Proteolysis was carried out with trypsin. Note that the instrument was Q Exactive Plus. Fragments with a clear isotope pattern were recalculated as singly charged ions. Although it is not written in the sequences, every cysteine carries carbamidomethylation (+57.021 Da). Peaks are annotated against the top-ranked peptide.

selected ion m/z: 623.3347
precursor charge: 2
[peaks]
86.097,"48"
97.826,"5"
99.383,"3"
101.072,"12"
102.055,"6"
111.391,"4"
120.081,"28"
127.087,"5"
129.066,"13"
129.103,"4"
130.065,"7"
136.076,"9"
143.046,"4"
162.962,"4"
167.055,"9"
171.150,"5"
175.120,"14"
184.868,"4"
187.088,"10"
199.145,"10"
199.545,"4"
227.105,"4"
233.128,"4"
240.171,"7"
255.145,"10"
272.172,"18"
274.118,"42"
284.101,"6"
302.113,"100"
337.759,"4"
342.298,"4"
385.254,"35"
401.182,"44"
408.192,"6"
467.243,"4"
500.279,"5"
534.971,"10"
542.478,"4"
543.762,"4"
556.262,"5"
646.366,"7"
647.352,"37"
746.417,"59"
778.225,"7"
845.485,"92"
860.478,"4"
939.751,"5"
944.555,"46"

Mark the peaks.
- 175.120: y1 +R
- 272.172: y2 +P
- 385.254: y3 +I
- 500.279: y4 +D
- 647.352: y5 +F
- 746.417: y6 +V
- 845.485: y7 +V
- 944.555: y8 +V
- 302.113: b2 +DW
- 401.182: b3 +V
- 255.145: y2-NH3
- 284.101: b2-H2O
- 274.118: a2
- 171.150: int(VV-CO)
- 199.145: int(VV)
- 86.097: imm L/I
- 120.081: imm F

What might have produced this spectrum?
- DWVVVFDIPR, secure, 99%

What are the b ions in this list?
b2 and b3.

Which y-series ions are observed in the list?
y1, y2, y3, y4, y5, y6, y7 and y8.

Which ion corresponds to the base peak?
It is b2 at m/z 302.113: the first 2 residues (DW), charge 1+.